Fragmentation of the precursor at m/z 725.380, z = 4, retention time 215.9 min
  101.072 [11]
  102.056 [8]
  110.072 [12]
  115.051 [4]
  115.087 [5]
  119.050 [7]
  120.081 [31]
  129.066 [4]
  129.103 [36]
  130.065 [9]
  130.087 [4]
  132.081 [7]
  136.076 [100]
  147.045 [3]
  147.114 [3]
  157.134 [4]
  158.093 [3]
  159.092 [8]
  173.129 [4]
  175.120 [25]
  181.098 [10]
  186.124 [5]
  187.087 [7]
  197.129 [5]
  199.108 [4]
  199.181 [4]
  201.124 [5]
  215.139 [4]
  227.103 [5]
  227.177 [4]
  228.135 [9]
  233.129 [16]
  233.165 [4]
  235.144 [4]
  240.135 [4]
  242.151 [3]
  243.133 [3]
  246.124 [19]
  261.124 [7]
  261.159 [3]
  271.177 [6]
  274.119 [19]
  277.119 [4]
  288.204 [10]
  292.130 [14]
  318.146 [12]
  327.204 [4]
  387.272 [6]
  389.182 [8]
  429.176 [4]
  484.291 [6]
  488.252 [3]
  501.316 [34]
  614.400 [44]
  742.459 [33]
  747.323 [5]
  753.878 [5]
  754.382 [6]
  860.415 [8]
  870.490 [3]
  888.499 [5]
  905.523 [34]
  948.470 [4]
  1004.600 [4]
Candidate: SWSEKELKELFEPYGAVYQINVLR
Chance of being right: 99%
Mods: none
Elemental formula: C135H204N32O39
Theoretical neutral mass: 2897.4963 Da
Bond coverage: 11 of 23
Protein: CUGBP Elav-like family member 2 (CELF2, O95319)
Taxon: Homo sapiens
Precursor neutral mass: 2897.491 Da
Explained peaks: 101.072 -> Q immonium, 102.056 -> E immonium, 120.081 -> F immonium, 129.066 -> int GA, 136.076 -> Y immonium, 158.093 -> y1-NH3, 159.092 -> W immonium, 175.120 -> y1, 199.108 -> int EP-CO, 215.139 -> int EL-CO, 227.103 -> int EP, 228.135 -> int IN, 233.129 -> int PY-CO, 233.165 -> int LF-CO, 242.151 -> int QI, 243.133 -> int EL, 246.124 -> a2, 261.124 -> int PY, 261.159 -> int LF, 271.177 -> y2-NH3, 274.119 -> b2, 277.119 -> int FE, 288.204 -> y2, 292.130 -> int YQ, 318.146 -> int PYG, 327.204 -> int INV, 387.272 -> y3, 389.182 -> int PYGA, 484.291 -> y4-NH3, 488.252 -> int PYGAV, 501.316 -> y4, 614.400 -> y5, 742.459 -> y6, 753.878 -> b12(2+), 754.382 -> b12(2+)+i, 860.415 -> b7, 888.499 -> y7-NH3, 905.523 -> y7, 1004.600 -> y8

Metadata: Sample source (organism): Homo sapiens. Conditions of this sample: material: peripheral blood mononuclear cells; treatment: inflammatory stimulation; extract: nuclear proteins; method: Q Exactive LC-MS/MS. Digestion protease: trypsin. Precursor fragmentation: HCD.